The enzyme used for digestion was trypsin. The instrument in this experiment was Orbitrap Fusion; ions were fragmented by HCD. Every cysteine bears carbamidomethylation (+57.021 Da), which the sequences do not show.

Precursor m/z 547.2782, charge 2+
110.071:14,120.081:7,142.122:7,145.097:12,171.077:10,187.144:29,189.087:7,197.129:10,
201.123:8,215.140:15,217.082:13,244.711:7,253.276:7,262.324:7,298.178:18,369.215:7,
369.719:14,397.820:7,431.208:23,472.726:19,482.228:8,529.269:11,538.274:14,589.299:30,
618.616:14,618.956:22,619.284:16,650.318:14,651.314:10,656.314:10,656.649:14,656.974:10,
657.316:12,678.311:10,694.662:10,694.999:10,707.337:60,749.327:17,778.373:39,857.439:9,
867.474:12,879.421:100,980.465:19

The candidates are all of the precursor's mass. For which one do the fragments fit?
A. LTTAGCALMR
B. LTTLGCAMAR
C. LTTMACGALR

Answer: A (LTTAGCALMR).

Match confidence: confident
Fragment matches: 187.144 is a(2); 197.129 is b(2)-H2O; 215.140 is b(2); 298.178 is b(3)-H2O; 369.215 is b(4)-H2O; 431.208 is y(8)-H2O(2+); 482.228 is y(9)-NH3(2+); 538.274 is parent-H2O(2+); 650.318 is y(5); 707.337 is y(6); 778.373 is y(7); 879.421 is y(8); 980.465 is y(9)